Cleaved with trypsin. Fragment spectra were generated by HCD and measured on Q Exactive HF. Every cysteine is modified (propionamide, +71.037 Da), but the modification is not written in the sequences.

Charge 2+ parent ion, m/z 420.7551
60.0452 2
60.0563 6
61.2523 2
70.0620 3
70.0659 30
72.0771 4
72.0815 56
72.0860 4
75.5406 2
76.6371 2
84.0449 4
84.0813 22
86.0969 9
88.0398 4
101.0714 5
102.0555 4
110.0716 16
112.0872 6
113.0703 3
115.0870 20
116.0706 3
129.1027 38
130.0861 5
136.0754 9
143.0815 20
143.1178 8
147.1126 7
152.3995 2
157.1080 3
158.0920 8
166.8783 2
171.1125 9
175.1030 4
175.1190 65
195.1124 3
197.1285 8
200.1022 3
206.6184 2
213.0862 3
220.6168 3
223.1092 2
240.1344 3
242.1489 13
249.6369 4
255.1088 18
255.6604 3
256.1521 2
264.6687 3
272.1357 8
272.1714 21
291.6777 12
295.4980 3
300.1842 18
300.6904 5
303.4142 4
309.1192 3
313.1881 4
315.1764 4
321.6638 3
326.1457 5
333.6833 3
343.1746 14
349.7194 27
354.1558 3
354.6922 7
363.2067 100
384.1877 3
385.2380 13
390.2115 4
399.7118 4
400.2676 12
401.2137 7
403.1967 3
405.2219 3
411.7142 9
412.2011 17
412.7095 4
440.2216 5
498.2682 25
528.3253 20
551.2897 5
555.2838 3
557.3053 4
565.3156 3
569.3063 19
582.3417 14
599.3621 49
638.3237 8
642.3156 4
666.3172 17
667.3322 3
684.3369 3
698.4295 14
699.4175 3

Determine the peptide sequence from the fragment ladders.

Given a precursor m/z of 420.7551 and a charge of 2+, the neutral mass equals 839.496 Da.

The y series goes from the C-terminus, and its starting value is water plus a proton (19.018):
y1 175.1190: +156.1012 = R
y2 272.1714: +97.0524 = P
y3 400.2676: +128.0962 = K
y4 528.3253: +128.0577 = Q
y5 599.3621: +71.0368 = A
y6 698.4295: +99.0674 = V
Step from the final y ion to the whole peptide (MH+): 142.07 = possibly A + A

Here is the b series, read from the N-terminus and starting from a proton (1.007):
b2 143.0815: +142.0742 = possibly A + A
b3 242.1489: +99.0674 = V
b4 313.1881: +71.0392 = A

These singly charged ions give only part of the sequence: (142.0742 Da)VAQKPR.

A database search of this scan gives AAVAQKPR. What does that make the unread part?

Gap 142.0742 -> AA (142.074)
Calculated mass 839.498 Da; observed 839.496 Da.

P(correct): 99%
Matched peaks: {"y1": 175.1190, "V immonium": 72.0815, "y5": 599.3621, "P immonium": 70.0659, "y6++": 349.7194, "K-NH3 immonium": 84.0813, "y2": 272.1714, "y4": 528.3253, "b2": 143.0815, "a2": 115.0870, "y5++": 300.1842, "y6": 698.4295, "y5-NH3": 582.3417, "b3": 242.1489, "y7++": 385.2380, "y3": 400.2676, "int. AV": 171.1125, "int. AV-CO": 143.1178, "y1-NH3": 158.0920, "R-NH3 immonium": 112.0872, "Q immonium": 101.0714, "Q-NH3 immonium": 84.0449, "b4": 313.1881, "int. AQ": 200.1022, "y1-H2O": 157.1080, "y4++": 264.6687, "y4-NH3++": 256.1521}